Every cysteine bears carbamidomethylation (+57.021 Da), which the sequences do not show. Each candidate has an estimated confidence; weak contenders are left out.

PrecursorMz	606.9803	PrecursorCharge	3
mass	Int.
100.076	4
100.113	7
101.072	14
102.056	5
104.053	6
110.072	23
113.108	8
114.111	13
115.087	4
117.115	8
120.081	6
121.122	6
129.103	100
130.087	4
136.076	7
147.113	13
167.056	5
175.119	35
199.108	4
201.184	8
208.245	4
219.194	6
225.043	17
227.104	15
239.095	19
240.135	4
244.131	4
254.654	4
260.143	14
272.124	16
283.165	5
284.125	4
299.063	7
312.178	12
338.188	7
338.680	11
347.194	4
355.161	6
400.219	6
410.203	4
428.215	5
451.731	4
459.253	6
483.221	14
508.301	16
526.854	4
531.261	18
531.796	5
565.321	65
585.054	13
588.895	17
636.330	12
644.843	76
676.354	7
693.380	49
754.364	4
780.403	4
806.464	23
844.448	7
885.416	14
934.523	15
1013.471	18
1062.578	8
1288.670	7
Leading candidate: MKDGVPEGAQLQGPVHR
Probability: 0.99
Modified residues: none
Chemical formula: C77H127N25O24S
Error: -0.9 ppm
Intensity explained: 64%
Backbone bonds with an ion: 11 of 16
Protein match: Y-box-binding protein 3 (YBX3, P16989)
Residues: 267-283
Protein's organism: Homo sapiens
Fragment matches: 175.119 y1; 312.178 y2; 508.301 y4; 254.654 y4++; 565.321 y5; 283.165 y5++; 693.380 y6; 347.194 y6++; 806.464 y7; 934.523 y8; 1062.578 y10; 531.796 y10++; 1288.670 y12; 644.843 y12++; 780.403 y15++; 844.448 y16++; 260.143 b2; 531.261 b5; 885.416 b9; 1013.471 b10; 676.354 y6-NH3; 338.680 y6-NH3++; 459.253 y8-NH3++; 636.330 y12-NH3++; 199.108 internal PE-CO; 227.104 internal PE; 244.131 internal KD; 272.124 internal DGV; 284.125 internal PEG; 355.161 internal PEGA; 400.219 internal KDGV; 483.221 internal PEGAQ; 101.072 immonium Q; 102.056 immonium E; 104.053 immonium M; 110.072 immonium H

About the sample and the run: Organism: Homo sapiens. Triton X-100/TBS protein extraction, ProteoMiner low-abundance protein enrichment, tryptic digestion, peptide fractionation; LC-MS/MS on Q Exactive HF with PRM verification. Experimental condition: material: kidney tissue; method: LC-MS/MS, Q Exactive HF. The fragmentation method was HCD.